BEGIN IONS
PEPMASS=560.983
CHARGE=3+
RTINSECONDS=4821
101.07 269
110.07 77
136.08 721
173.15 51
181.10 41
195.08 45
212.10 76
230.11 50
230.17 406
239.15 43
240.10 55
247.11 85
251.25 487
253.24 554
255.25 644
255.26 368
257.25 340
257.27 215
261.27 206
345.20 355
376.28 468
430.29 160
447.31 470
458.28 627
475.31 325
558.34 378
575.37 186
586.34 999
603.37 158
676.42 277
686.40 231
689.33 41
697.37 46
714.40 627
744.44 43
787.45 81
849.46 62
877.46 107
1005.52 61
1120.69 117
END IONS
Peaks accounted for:
ion	m/z
y1 +K(tmt)	376.28
y2 +A	447.31
y3 +Q	575.37
y4 +T	676.42
b1 +(tmt)-D	345.20
b2 +L	458.28
b3 +Q	586.34
b4 +Q	714.40
b5 +Y	877.46
b6 +Q	1005.52
y5-NH3	787.45
b4-NH3	697.37
a2	430.29
a3	558.34
a4	686.40
a5	849.46
int. QT-H2O	212.10
int. QT	230.11
imm Q	101.07
imm Y	136.08
tag ion	230.17
Top candidate: (tmt)-DLQQYQTQAK(tmt)
Posterior probability: 99%
PTMs: a TMT 6/10/11-plex tag on the N-terminus and a TMT 6/10/11-plex tag on K10
Molecular formula: C68[13C]8H123N17[15N]2O23
Theoretical neutral mass: 1679.9248 Da
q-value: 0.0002
Stretches of unproven order: none

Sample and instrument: In terms of species, the sample is from Cyprinodon variegatus. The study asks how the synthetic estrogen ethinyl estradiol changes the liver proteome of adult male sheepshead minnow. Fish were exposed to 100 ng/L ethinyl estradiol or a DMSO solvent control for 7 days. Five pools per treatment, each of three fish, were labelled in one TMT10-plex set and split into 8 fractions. The sample: run type: fraction series; material: liver; sex: male; TMT mix: 5 ethinyl estradiol 100 ng/L pools and 5 solvent control (DMSO) pools; time: 7 days exposure. Enzyme used for proteolysis: trypsin. Tandem mass spectra were obtained on LTQ Orbitrap Elite.